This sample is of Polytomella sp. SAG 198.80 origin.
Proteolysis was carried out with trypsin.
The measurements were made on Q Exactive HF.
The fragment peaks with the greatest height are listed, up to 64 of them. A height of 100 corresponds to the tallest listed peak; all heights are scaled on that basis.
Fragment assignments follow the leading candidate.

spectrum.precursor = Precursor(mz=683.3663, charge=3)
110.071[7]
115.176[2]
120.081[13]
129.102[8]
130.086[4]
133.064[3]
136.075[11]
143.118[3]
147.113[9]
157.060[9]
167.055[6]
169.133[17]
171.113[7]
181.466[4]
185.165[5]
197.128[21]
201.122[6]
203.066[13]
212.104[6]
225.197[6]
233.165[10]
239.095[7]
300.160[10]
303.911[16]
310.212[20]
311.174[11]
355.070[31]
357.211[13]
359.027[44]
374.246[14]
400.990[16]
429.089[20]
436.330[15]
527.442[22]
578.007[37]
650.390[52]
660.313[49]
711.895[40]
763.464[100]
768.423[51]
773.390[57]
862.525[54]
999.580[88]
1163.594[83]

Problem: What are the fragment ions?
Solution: y1 (147.113), y3 (374.246), y5 (650.390), y6 (763.464), y7 (862.525), y8 (999.580), y11++ (711.895), y12++ (768.423), b2 (203.066), b7 (773.390), y1-H2O (129.102), y1-NH3 (130.086), y3-NH3 (357.211), int. PV-CO (169.133), int. PV (197.128), int. NP (212.104), int. PVI (310.212), immonium H (110.071), immonium F (120.081), immonium Y (136.075)

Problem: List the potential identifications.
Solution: SDNPVIFFEHVLLYNLK
Match probability: 99%
Other contenders: none close

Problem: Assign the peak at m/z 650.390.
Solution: The ion y5 gives the peak at m/z 650.390; it corresponds to the last 5 residues (LYNLK), charge 1+.

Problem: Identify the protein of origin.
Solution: pyruvate dehydrogenase (acetyl-transferring) (PPAR00522_LOCUS17302, A0A7S0VAF1, Polytomella parva), residues 209 to 225.

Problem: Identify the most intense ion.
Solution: Identity of m/z 763.464: y6 - the last 6 residues (LLYNLK), charge 1+.